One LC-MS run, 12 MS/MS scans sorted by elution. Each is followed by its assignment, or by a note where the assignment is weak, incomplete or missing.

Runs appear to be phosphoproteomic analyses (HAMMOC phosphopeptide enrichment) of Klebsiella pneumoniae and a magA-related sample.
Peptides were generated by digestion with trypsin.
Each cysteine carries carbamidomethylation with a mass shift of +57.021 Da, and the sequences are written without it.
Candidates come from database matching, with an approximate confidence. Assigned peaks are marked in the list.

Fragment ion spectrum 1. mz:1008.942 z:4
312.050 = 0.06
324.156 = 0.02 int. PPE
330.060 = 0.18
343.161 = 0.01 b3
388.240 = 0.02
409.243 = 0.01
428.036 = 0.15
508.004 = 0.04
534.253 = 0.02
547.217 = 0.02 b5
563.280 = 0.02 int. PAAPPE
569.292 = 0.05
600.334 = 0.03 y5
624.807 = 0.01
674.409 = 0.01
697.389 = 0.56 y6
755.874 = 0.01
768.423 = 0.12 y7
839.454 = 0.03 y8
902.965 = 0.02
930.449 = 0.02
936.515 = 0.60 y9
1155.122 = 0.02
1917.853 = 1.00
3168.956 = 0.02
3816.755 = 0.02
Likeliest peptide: NDLGM(ox)STDTAEEEAEQQDNGQSSTGGTGQAAPAAPPELNK, 0.60

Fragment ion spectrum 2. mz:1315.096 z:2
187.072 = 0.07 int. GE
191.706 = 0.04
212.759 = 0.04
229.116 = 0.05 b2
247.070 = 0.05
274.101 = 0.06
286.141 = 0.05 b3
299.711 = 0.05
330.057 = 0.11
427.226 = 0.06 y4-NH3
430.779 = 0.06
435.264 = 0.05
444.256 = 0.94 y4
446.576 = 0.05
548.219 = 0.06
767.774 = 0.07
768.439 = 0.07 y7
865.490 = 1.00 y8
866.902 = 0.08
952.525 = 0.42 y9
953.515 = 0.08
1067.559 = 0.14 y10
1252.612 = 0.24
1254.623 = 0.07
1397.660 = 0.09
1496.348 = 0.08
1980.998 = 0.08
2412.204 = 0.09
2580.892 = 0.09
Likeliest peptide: DLGEVSGESCQASNQDSPPNIPTAR, 0.90
Modified residues: only the fixed ones
Bond coverage: 7 of 24

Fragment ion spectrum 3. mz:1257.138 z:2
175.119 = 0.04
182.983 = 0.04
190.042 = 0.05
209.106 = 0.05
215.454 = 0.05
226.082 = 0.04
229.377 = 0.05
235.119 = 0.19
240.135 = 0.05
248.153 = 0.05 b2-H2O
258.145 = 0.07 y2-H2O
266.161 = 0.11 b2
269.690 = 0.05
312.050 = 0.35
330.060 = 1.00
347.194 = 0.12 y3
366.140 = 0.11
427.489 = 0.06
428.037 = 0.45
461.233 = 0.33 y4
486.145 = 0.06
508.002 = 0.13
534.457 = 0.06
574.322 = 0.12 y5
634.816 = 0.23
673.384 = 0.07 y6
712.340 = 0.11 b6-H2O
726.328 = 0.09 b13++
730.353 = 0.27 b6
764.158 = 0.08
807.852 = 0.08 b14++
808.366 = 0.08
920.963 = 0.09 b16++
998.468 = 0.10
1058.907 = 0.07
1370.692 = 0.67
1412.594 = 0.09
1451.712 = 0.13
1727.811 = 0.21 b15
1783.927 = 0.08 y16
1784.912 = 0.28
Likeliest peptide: HKAEYTPHVDTGDYIIVLNAEK, 0.90
Modified residues: none
Bond coverage: 9 of 21

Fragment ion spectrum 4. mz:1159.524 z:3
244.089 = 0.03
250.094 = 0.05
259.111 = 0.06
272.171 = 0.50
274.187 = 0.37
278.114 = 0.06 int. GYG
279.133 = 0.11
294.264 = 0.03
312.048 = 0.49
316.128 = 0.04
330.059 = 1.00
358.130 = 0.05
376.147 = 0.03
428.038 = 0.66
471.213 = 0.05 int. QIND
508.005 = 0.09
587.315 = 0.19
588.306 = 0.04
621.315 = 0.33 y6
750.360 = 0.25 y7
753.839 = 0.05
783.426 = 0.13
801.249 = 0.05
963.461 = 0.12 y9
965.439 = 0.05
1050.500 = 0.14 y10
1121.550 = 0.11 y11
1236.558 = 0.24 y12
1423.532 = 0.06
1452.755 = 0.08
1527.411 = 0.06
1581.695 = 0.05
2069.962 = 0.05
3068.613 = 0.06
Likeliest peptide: GETQINDQLIGYGQWEYNMDASNVEGSQTTK, 0.60

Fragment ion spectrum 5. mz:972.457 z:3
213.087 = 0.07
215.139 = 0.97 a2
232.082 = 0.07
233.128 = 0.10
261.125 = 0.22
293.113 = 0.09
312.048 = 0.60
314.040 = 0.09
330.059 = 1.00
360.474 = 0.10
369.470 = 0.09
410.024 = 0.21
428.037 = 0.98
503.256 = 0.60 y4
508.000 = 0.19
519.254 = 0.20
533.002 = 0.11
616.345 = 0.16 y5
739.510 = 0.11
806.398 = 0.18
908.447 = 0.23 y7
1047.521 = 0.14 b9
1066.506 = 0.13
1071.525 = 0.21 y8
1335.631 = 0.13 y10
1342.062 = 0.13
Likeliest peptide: EIPNELHVDPYLCTYYYEINNQK, 0.90
Modified residues: only the fixed ones
Bond coverage: 6 of 22

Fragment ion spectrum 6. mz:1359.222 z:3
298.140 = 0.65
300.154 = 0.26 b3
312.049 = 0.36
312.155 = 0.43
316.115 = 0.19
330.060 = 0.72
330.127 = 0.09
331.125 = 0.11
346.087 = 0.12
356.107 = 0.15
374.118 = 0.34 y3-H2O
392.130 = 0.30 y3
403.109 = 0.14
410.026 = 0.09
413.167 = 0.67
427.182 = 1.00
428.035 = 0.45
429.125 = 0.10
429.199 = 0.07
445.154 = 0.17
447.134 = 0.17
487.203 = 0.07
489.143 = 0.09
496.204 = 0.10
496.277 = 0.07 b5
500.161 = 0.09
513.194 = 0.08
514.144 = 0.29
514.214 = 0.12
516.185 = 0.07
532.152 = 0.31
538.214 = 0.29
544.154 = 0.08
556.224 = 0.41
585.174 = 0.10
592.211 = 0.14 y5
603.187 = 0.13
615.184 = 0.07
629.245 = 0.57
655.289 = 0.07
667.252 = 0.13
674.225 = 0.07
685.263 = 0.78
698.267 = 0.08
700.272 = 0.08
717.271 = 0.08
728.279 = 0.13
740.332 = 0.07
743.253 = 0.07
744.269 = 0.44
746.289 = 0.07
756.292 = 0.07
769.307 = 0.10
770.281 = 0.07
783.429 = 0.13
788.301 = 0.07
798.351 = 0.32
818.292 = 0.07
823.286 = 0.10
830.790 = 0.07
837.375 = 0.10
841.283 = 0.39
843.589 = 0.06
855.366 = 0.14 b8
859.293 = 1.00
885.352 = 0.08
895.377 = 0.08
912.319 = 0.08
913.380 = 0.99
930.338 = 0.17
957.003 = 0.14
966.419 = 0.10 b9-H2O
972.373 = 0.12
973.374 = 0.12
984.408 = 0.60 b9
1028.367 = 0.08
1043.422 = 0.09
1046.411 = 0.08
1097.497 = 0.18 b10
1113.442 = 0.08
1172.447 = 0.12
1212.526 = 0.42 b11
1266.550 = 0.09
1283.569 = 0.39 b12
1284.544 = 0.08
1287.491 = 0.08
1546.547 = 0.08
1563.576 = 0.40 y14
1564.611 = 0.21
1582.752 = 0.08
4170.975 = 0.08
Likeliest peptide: VAEPVDDEELDAIDGSAAEGDDDIAPEADTDDDIAEDEE, 0.90
Modified residues: none
Bond coverage: 10 of 38

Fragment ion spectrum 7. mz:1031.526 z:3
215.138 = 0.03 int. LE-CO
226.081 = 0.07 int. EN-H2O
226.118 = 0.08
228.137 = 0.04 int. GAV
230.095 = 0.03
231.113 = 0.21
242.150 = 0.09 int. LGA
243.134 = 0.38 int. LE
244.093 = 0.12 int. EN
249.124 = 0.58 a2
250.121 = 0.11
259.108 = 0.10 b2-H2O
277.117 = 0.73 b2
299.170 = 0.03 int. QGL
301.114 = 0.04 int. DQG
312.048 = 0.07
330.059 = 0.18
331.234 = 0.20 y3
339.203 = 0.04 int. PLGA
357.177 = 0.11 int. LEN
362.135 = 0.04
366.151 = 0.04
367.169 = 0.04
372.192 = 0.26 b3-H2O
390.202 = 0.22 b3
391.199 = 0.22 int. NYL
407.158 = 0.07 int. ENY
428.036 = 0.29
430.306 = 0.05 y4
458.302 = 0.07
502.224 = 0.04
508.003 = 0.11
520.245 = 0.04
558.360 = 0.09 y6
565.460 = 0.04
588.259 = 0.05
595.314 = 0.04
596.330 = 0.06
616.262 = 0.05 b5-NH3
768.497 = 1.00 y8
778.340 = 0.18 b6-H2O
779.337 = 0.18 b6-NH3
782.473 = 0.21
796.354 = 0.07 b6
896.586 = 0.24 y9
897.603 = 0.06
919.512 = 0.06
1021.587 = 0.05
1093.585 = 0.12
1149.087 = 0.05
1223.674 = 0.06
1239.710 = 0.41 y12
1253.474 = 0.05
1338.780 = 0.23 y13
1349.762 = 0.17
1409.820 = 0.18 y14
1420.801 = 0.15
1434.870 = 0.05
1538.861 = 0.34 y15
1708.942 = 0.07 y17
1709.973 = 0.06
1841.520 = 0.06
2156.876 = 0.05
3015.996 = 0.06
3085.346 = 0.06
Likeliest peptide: EFLENYLMTDQGLEAVNNDKPLGAVALK, 0.90
Modified residues: none
Bond coverage: 13 of 27
Likely interfering peptide: QAADTPQIQQLQQQVEQNPEDAQLASQLALQLHQVGR (4+), giving y5 596.330, y9 1021.587, y12 1349.762, y13 1420.801

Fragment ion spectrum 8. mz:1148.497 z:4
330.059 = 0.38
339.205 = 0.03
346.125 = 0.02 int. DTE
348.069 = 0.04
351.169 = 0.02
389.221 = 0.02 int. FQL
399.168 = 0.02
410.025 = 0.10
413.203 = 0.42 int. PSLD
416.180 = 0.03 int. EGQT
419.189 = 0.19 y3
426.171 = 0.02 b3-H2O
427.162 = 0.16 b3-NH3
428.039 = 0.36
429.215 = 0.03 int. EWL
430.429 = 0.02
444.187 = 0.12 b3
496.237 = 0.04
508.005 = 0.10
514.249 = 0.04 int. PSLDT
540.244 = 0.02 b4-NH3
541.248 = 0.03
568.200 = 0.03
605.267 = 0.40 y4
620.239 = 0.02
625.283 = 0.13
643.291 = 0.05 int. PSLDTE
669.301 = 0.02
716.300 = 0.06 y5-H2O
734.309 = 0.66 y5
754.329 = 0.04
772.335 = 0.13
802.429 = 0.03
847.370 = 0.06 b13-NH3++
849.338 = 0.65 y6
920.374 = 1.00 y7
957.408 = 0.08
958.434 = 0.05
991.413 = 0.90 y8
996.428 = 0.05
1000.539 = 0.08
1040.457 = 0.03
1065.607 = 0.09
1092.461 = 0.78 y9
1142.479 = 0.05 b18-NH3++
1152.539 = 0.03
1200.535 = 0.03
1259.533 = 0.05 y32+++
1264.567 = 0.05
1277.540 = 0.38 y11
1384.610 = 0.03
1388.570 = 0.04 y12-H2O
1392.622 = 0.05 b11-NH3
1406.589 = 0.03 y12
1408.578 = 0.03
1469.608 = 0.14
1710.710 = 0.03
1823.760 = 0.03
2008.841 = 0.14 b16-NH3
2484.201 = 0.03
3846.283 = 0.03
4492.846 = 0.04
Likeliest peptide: QEWLEENTLHEWDEGEFQLEPSLDTEEGQTAADEWDER, 0.90
Modified residues: none
Bond coverage: 11 of 37

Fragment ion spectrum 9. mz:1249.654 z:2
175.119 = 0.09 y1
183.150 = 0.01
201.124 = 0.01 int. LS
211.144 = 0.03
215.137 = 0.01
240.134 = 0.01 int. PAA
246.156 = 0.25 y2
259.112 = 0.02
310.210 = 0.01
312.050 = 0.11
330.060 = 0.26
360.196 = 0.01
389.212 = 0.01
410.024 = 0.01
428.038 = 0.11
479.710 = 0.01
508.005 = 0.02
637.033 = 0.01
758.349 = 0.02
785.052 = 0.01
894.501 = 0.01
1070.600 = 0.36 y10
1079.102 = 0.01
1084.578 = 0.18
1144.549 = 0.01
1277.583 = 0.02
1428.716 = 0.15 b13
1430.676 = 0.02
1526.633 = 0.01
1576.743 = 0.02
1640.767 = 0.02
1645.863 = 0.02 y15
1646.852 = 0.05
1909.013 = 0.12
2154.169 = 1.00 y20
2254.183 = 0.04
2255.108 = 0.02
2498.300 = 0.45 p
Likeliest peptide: TQDPAALRPYLSDGLAQLLNDAR, 0.60

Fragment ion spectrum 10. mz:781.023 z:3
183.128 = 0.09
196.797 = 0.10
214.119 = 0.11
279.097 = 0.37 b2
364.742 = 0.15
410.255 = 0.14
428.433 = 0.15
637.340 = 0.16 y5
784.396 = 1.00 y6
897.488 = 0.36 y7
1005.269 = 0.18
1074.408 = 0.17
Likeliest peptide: YDLTEDASTETAM(ox)LFGELYR, 0.60

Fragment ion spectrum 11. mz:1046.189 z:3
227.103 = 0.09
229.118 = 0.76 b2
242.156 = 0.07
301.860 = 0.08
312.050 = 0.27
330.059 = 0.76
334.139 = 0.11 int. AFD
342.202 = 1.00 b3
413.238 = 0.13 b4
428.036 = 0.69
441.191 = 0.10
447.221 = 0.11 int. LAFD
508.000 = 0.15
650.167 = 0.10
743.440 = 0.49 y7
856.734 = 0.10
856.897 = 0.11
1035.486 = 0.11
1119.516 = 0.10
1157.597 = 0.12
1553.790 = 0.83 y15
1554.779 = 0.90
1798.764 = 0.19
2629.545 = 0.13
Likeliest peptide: DLLAFDAPDLDLFHPAEVSPDDAIELAAR, 0.60

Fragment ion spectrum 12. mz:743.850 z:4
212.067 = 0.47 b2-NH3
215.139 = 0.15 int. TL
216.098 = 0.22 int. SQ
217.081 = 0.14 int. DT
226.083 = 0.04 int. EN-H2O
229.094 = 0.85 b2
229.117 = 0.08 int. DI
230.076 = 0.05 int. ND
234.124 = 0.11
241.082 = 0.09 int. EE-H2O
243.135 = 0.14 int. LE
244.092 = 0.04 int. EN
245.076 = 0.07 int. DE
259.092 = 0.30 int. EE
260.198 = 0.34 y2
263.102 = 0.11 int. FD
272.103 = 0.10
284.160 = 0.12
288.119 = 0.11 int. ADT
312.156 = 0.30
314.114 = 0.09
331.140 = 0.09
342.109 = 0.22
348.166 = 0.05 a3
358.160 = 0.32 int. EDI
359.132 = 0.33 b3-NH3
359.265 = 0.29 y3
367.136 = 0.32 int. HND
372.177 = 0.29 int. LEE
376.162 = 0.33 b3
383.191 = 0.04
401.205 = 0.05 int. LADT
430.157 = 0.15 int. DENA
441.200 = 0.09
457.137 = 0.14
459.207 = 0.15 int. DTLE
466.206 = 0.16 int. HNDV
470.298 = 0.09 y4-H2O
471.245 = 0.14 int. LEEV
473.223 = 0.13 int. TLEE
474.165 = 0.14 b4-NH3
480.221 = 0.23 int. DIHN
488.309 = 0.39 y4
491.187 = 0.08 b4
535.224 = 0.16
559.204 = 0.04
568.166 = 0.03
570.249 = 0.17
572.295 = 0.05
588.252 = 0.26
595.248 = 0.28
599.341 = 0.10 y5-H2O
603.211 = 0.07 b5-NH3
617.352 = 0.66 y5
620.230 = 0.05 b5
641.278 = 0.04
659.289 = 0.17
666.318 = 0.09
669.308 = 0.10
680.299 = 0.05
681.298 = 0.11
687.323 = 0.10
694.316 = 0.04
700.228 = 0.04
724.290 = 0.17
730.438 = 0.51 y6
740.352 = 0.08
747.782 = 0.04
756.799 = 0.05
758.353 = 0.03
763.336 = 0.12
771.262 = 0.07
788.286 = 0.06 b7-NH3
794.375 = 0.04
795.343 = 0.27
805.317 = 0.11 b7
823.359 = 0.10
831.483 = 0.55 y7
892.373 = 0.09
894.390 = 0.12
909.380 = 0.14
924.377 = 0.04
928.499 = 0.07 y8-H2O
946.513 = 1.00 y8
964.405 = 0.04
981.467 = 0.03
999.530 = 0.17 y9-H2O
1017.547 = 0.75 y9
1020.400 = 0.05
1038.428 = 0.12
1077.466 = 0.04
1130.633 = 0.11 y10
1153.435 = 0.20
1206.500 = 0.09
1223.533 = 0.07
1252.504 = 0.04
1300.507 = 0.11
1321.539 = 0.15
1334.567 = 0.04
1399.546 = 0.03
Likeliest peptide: NNFDENAEDIHNDVSQLADTLEEVLK, 0.99
Modified residues: none
Bond coverage: 14 of 25